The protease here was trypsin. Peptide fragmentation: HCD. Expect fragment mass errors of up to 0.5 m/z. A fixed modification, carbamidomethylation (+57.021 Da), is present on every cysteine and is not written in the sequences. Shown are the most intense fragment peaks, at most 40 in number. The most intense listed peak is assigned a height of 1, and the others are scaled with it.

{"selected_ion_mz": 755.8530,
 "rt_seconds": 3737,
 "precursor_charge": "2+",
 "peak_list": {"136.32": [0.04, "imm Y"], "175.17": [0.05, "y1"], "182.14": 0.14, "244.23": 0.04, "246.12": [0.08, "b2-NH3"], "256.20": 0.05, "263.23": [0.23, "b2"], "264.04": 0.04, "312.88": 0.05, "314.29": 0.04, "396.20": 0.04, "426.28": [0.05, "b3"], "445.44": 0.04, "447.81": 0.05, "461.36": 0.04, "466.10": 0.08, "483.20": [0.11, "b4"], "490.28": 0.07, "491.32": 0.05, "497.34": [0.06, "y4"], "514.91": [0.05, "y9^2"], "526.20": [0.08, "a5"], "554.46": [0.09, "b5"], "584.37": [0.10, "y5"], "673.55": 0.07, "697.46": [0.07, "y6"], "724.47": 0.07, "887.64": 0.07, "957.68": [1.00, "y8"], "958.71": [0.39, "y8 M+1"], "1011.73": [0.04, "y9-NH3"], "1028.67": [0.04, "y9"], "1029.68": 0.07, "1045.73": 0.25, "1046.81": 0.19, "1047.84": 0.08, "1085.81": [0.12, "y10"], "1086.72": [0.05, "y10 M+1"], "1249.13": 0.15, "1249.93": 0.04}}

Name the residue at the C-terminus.
R, that is, arginine.

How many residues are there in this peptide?
Residue count: 13.

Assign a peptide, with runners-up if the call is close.
* DM[+15.9949]YGAPYLSPQPR | 0.99